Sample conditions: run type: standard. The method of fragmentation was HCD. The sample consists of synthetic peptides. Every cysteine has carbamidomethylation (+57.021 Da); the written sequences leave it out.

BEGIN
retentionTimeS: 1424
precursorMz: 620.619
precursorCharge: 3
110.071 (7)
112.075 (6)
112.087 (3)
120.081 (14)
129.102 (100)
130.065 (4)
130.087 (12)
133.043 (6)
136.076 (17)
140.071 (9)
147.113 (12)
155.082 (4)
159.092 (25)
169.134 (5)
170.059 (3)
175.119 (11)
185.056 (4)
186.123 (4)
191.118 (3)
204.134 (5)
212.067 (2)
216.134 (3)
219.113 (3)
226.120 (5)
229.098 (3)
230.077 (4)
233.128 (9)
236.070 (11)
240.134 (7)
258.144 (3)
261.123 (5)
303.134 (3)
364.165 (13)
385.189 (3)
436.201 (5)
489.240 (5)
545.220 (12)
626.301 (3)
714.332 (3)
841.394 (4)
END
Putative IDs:
- DNWQAFEKNTHNNNK 90%
Chemical formula: C79H114N26O27 | Monoisotopic mass: 1858.8347 Da | Share of listed intensity explained: 53% | Bonds covered: 5 of 14
Assignments: [(110.071, "H immonium"), (120.081, "F immonium"), (129.102, "y1-H2O"), (130.087, "y1-NH3"), (147.113, "y1"), (159.092, "W immonium"), (212.067, "b2-H2O"), (230.077, "b2"), (489.240, "y4"), (626.301, "y5"), (714.332, "y12-NH3 2+"), (841.394, "y7")]